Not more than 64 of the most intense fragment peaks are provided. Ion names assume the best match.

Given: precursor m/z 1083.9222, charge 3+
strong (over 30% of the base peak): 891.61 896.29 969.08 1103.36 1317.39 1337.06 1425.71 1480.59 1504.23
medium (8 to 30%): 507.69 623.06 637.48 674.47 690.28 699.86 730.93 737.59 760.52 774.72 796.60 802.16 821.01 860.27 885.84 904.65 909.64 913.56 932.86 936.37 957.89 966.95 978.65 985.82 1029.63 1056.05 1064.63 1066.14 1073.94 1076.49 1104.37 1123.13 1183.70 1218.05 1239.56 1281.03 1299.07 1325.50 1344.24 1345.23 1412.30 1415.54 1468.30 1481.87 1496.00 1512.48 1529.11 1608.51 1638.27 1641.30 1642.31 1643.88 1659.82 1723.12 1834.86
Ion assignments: {"b15^2 or y22^3": 821.01, "y24^3": 891.61, "b17-H2O^2": 957.89, "b17^2": 966.95, "b19^2": 1073.94, "y10": 1103.36, "y10 M+1": 1104.37, "y12": 1317.39, "y24^2": 1337.06, "b12": 1344.24, "b12 M+1": 1345.23, "b13": 1415.54, "b26^2": 1468.30, "y13": 1480.59, "b27^2": 1504.23, "y14": 1608.51, "y16": 1834.86}
Best match: AVEYDPNRTANIALIQYVDGIKTYIIAPK (90%)
Theoretical neutral mass: 3248.7445 Da
Bonds covered: 9 of 28
Protein match: Large ribosomal subunit protein uL2 (rplB, A0A2T5IPC1)
Position in protein: 80-108
Order not fixed by the main ion series: A1-D5, P6-I12, V18-D19, G20-I26, P28-K29

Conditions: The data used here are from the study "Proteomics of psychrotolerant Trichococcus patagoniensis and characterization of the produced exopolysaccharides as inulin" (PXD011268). Organism: Trichococcus patagoniensis. Conditions of this sample: strain: DSM 18806T; material: cells; treatment: growth at 30 °C; extract: French press lysate, in-gel tryptic digest; fraction: gel slice c. The protein sample was treated with trypsin for digestion. MS instrument: LTQ Orbitrap | fragmentation: CID. Fragments were measured at unit resolution, so match them within 0.5 m/z.